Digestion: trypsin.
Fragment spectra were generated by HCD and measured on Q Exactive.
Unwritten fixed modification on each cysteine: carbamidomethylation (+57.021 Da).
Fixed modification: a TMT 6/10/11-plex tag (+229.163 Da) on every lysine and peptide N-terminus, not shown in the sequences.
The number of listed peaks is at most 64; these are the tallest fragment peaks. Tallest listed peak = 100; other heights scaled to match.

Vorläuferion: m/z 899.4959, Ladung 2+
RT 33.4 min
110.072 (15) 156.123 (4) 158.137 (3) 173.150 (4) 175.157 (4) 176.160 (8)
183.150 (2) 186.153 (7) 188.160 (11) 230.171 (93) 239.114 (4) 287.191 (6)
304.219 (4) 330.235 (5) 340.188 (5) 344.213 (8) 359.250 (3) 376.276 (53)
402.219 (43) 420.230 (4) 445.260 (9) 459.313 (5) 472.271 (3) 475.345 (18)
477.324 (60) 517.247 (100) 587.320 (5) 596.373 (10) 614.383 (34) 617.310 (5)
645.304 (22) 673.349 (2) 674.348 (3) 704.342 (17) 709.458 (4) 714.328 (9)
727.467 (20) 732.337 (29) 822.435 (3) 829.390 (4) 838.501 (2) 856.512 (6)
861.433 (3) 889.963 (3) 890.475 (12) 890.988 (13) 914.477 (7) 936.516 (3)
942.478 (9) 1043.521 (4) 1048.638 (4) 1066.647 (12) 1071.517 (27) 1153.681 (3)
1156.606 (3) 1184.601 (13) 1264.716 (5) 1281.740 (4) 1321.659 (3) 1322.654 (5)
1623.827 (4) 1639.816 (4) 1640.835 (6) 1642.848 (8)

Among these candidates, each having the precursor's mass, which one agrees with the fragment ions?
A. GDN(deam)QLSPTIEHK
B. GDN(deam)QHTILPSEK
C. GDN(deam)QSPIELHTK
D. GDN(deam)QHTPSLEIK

GDN(deam)QSPIELHTK, choice C.

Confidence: high
Peak identities:
m/z 376.28: y1
m/z 477.32: y2
m/z 614.38: y3
m/z 727.47: y4
m/z 856.51: y5
m/z 1066.65: y7
m/z 1153.68: y8
m/z 1281.74: y9
m/z 287.19: b1
m/z 402.22: b2
m/z 517.25: b3
m/z 645.30: b4
m/z 732.34: b5
m/z 829.39: b6
m/z 942.48: b7
m/z 1071.52: b8
m/z 1184.60: b9
m/z 1321.66: b10
m/z 359.25: y1-NH3
m/z 459.31: y2-H2O
m/z 596.37: y3-H2O
m/z 709.46: y4-H2O
m/z 838.50: y5-H2O
m/z 1048.64: y7-H2O
m/z 1264.72: y9-NH3
m/z 714.33: b5-H2O
m/z 617.31: a4
m/z 704.34: a5
m/z 914.48: a7
m/z 1043.52: a8
m/z 1156.61: a9
m/z 239.11: int. HT
m/z 340.19: int. PIE
m/z 110.07: immonium H
m/z 230.17: whole tag
m/z 1322.65: b10 isotope